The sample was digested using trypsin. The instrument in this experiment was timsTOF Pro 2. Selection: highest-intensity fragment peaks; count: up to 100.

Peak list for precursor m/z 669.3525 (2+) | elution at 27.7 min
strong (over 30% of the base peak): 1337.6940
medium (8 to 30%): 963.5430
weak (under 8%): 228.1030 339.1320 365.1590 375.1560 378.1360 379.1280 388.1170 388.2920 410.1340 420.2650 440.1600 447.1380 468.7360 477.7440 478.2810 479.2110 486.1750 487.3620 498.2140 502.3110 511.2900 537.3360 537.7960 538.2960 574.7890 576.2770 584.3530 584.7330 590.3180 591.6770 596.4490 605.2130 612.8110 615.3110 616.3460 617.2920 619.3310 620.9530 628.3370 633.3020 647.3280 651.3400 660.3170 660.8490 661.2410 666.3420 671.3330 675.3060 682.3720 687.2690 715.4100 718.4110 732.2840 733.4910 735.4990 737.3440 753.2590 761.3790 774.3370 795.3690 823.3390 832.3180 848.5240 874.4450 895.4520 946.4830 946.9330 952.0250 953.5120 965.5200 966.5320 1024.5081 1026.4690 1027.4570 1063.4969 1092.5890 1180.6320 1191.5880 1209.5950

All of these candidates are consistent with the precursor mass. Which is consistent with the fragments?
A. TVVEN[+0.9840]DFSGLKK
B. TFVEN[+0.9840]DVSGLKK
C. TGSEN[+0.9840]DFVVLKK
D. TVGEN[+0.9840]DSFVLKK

C, sequence TGSEN[+0.9840]DFVVLKK.

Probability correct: 0.99
Marked peaks: 388.2920 (y3+ +LKK) | 487.3620 (y4+ +V) | 733.4910 (y6+ +FV) | 848.5240 (y7+ +D) | 963.5430 (y8+ +N[+0.9840]) | 1092.5890 (y9+ +E) | 590.3180 (y10++ +S) | 375.1560 (b4+) | 605.2130 (b6+ +N[+0.9840]D) | 1063.4969 (b10+) | 1191.5880 (b11+ +K) | 537.7960 (y9-H2O++) | 538.2960 (y9-NH3++) | 660.8490 (p-NH3++) | 1337.6940 (p+) | 447.1380 (int SEN[+0.9840]D)